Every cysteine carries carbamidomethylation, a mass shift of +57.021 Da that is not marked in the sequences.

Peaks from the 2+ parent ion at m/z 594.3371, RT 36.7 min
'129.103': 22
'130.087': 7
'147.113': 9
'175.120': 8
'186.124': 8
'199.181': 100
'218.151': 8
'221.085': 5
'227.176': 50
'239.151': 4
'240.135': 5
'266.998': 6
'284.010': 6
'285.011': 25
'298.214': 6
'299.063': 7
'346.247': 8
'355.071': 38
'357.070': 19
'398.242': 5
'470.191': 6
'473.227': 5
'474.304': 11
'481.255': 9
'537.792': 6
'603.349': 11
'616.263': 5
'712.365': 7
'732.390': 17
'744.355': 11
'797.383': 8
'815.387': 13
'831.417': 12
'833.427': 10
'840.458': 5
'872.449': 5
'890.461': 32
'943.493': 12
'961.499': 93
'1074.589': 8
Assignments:
147.113  y1 +K
218.151  y2 +A
346.247  y3 +K
474.304  y4 +Q
603.349  y5 +E
732.390  y6 +E
890.461  y8 +GT
961.499  y9 +A
481.255  y9 2+
1074.589  y10 +L
537.792  y10 2+
227.176  b2 +IL
298.214  b3 +A
129.103  y1-H2O
130.087  y1-NH3
872.449  y8-H2O
943.493  y9-H2O
199.181  a2
Leading candidate: ILAGTEEQKAK (confident, 99%)
Modified residues: none
Cleavages seen: 9 of 10
From protein: Complex I assembly factor ACAD9, mitochondrial (ACAD9, Q9H845)
Position in protein: 154-164
Taxon: Homo sapiens
Measured neutral mass: 1186.660 Da
Stretches of unproven order: G4-T5

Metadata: In terms of species, the sample is from Homo sapiens. The technique used to fragment the peptides was HCD.